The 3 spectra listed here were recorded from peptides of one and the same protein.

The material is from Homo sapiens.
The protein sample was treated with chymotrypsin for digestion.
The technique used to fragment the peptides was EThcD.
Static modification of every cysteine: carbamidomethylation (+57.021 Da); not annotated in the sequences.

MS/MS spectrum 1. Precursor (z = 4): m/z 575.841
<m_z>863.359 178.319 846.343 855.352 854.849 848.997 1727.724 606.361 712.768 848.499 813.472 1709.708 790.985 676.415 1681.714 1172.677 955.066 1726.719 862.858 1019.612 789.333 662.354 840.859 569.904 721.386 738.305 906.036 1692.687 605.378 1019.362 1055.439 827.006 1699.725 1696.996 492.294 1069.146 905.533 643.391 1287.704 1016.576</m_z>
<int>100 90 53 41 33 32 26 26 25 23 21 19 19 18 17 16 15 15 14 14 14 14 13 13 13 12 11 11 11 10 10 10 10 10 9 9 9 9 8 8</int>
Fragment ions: {"c15++": 848.997, "c5": 606.361, "c19+++": 712.768, "z15++": 848.499, "c14++": 813.472, "z14++": 790.985, "z6": 676.415, "c10": 1172.677, "c17++": 955.066, "c6": 721.386, "c16++ 13C": 906.036, "z5": 605.378, "z15+H": 1696.996, "z4": 492.294, "c16++": 905.533, "z11++": 643.391, "c11": 1287.704, "c9": 1016.576}
Sequence: FTVLQDVPVRDLKPAIVKVY
Posterior probability: 99%

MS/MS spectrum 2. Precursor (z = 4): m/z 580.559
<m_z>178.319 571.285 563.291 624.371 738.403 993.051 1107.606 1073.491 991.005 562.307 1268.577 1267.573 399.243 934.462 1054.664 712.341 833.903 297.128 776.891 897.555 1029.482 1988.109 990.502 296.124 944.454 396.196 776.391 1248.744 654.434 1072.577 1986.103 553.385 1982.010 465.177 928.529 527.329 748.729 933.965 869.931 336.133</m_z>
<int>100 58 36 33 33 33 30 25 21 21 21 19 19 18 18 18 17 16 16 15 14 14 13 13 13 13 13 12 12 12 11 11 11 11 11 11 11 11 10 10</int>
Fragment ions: {"z11++": 624.371, "z18++": 993.051, "c10": 1073.491, "c18++ 13C": 991.005, "c12 13C": 1268.577, "c12": 1267.573, "c17++ 13C": 934.462, "z9+H": 1054.664, "c13++": 712.341, "c15++": 833.903, "c14++ 13C": 776.891, "z8": 897.555, "c18++": 990.502, "c9": 944.454, "c14++": 776.391, "z11+H": 1248.744, "z6": 654.434, "z18+H": 1986.103, "z5": 553.385, "c4": 465.177, "z17++": 928.529, "z9++": 527.329, "c17++": 933.965, "c3": 336.133}
Sequence: CGTEVPSVPEHGRKDTVIKPL
Posterior probability: 99%

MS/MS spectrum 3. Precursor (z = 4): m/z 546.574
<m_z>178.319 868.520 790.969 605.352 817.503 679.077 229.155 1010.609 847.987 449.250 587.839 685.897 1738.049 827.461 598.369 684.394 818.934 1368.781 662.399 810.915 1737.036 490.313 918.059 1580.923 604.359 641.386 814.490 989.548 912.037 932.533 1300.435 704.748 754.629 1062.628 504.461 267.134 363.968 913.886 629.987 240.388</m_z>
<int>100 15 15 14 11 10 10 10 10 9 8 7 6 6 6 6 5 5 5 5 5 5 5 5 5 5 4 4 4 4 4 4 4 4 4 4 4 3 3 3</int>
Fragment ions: {"z16++": 868.520, "c15++": 790.969, "c5": 605.352, "c7": 817.503, "c19+++": 679.077, "z9": 1010.609, "c16++": 847.987, "c4": 449.250, "c11++": 587.839, "c13++": 685.897, "z16+H 13C": 1738.049, "z11++": 598.369, "z13++": 684.394, "z13+H": 1368.781, "z16+H": 1737.036, "z4": 490.313, "z17++": 918.059, "c15": 1580.923, "z5": 604.359, "c18+++": 641.386, "z7": 814.490, "c9": 989.548, "c17++": 912.037, "c8": 932.533}
Sequence: FGQVRLVDGKGVPIPNKVIF
Posterior probability: 99%

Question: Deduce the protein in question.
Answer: Alpha-2-macroglobulin (A2M, P01023).

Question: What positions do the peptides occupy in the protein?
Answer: FGQVRLVDGKGVPIPNKVIF (366-385), CGTEVPSVPEHGRKDTVIKPL (883-903), FTVLQDVPVRDLKPAIVKVY (1431-1450).

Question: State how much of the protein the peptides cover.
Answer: 61 out of 1474 residues (4%).